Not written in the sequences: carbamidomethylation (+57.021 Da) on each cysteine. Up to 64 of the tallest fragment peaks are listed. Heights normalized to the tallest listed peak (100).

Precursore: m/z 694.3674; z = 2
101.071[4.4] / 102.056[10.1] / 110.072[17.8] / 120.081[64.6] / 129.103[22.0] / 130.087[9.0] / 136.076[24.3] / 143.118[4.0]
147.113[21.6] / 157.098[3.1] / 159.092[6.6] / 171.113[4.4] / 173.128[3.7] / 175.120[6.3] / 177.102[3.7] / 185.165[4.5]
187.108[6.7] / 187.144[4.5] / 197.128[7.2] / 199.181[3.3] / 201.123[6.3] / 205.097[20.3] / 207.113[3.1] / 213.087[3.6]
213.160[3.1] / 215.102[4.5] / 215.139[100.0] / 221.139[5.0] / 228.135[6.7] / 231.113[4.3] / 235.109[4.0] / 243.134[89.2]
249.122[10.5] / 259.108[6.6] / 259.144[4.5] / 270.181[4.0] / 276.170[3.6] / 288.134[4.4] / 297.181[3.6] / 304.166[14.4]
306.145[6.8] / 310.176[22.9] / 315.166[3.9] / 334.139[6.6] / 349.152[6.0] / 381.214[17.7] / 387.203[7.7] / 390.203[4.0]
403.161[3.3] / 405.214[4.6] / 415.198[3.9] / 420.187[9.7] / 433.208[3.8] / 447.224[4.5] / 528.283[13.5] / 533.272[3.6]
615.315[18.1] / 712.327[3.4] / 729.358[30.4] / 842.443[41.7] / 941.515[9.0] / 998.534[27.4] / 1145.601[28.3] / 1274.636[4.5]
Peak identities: y1 at 147.113; y2 at 310.176; y3 at 381.214; y4 at 528.283; y5 at 615.315; y6 at 729.358; y7 at 842.443; y8 at 941.515; y9 at 998.534; y10 at 1145.601; y11 at 1274.636; b2 at 243.134; b3 at 390.203; b4 at 447.224; y1-H2O at 129.103; y1-NH3 at 130.087; y6-NH3 at 712.327; a2 at 215.139; int(GV) at 157.098; int(FG-CO) at 177.102; int(VL-CO) at 185.165; int(FG) at 205.097; int(SF-CO) at 207.113; int(VL) at 213.160; int(LN) at 228.135; int(SF) at 235.109; int(GVL) at 270.181; int(SFA-H2O) at 288.134; int(FGV) at 304.166; int(SFA) at 306.145; int(LNS) at 315.166; int(EFG) at 334.139; int(NSF) at 349.152; int(NSFA) at 420.187; int(EFGV) at 433.208; immonium E at 102.056; immonium F at 120.081; immonium Y at 136.076
Potential peptides:
* IEFGVLNSFAYK	0.99
Formula: C67H98N14O18
Theoretical neutral mass: 1386.7184 Da
Precursor mass error: +1.4 ppm
Protein match: Valine--tRNA ligase (glp-4, Q9U1Q4)
Residues: 293-304
Organism: Caenorhabditis elegans
Order not shown by the fragments: none

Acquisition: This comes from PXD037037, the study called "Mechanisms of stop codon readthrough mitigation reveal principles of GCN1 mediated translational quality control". Species in the dataset: Caenorhabditis elegans and Homo sapiens. Digestion was done with trypsin. Mass spectrometer: Q Exactive HF. Fragmentation method: HCD.